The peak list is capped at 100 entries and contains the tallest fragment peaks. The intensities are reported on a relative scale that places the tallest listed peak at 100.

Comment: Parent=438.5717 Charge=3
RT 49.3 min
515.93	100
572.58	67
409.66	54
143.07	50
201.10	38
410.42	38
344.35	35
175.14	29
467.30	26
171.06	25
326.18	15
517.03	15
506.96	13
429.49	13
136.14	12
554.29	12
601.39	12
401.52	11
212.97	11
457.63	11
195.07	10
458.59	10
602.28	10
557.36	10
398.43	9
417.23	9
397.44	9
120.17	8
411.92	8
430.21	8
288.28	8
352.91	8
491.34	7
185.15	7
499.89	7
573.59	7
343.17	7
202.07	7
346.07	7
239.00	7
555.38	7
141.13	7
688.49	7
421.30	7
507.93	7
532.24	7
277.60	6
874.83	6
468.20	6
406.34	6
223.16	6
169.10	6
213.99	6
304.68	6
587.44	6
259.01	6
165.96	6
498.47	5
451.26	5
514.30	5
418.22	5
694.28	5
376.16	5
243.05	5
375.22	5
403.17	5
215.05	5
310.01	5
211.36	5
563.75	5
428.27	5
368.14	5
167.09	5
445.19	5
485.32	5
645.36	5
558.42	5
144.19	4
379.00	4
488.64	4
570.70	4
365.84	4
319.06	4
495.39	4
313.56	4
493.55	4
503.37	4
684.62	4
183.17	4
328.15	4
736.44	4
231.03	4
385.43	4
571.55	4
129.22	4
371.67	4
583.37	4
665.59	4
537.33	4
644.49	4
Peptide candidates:
1) AVLPDLMEGGRR - very high
Theoretical neutral mass: 1312.6922 Da
Explained intensity: 40%
Cleavages seen: 6 of 11
Measured neutral mass: 1312.693 Da
Annotated peaks: 175.14 [y1], 445.19 [y4], 409.66 [y7++], 467.30 [y8++], 515.93 [y9++], 572.58 [y10++], 171.06 [b2], 557.36 [y5-NH3], 506.96 [y9-H2O++], 143.07 [a2], 344.35 [y9+++ or y6-H2O++], 558.42 [y5-NH3 isotope]

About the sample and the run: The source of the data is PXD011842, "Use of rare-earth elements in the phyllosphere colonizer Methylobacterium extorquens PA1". Sample species: Methylorubrum extorquens PA1. Experimental condition: strain: PA1; material: bacterial cells. Peptides were produced with trypsin as the protease. Fragmentation: HCD; instrument: Orbitrap Fusion. Fragment m/z values are accurate only to about 0.5.